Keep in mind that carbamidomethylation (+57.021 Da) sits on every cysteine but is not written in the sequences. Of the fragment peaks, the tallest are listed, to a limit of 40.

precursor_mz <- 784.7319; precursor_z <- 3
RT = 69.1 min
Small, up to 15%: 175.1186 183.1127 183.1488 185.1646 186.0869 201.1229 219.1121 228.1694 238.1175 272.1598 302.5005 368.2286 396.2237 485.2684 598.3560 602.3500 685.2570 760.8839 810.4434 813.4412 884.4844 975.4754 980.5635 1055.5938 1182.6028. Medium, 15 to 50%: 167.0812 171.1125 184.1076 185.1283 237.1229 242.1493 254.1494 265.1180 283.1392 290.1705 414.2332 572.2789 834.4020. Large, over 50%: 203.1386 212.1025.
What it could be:
1) KVADALTNAVAHVDDM(+15.99)PNALSAL - 0.95
PTMs: oxidation on M16 | Formula: C100H166N28O35S | Precursor mass error: -2.2 ppm | Cleavages seen: 11 of 22 | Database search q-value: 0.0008 | Protein: Hemoglobin subunit alpha (HBA1, P69905) | Taxon: Homo sapiens | Cleavage: one end was not made by the enzyme | Stretches of unproven order: K1-V2, A3-D4, T7-N8, V10-D15, P17-A19, A22-L23
Fragment matches: y2 at 203.1386, y3 at 290.1705, b2 at 228.1694, b4 at 414.2332, b5 at 485.2684, b6 at 598.3560, b8 at 813.4412, b9 at 884.4844, b15(2+) at 760.8839, b16(2+) at 834.4020, b19(2+) at 975.4754, y2-18 at 185.1283, y3-18 at 272.1598, b4-18 at 396.2237, internal-AVA at 242.1493, internal-PNA at 283.1392

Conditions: Source organism: Homo sapiens. Conditions of this sample: material: Achilles tendon biopsy; clinical group: acute Achilles tendon rupture; method: C18 nanoLC, Q Exactive HF, data-dependent HCD. Digestion protease: trypsin. Fragmentation method: HCD.